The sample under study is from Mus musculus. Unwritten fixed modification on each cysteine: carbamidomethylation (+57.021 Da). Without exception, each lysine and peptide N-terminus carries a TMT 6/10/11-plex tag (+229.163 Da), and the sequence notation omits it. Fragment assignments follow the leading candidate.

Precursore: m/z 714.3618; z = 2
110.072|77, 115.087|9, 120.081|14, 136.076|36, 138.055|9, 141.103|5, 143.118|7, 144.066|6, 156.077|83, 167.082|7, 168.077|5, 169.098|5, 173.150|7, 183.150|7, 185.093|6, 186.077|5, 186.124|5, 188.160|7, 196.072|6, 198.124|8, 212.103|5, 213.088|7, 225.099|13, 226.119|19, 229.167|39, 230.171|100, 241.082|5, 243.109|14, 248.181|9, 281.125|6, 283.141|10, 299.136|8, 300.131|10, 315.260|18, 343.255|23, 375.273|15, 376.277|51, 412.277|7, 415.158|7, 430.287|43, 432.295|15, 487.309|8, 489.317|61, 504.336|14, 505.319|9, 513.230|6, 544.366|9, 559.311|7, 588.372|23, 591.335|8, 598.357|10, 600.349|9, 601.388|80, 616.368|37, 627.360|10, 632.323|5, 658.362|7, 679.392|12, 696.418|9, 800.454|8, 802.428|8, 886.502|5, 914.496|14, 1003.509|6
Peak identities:
mz,ion
376.28,y1 +K
505.32,y2 +E
343.26,b1 +I
627.36,b3 +M(+15.99)H
487.31,y2-H2O
616.37,y3-H2O
315.26,a1
110.07,imm H
230.17,cleaved tag
Proposed peptides:
1. IM(+15.99)HS(+79.97)EEK 0.90
PTMs: oxidation on M2 and phosphorylation on S4
Precursor error: +11.0 ppm
Intensity explained: 30%
Cleavages seen: 4 of 6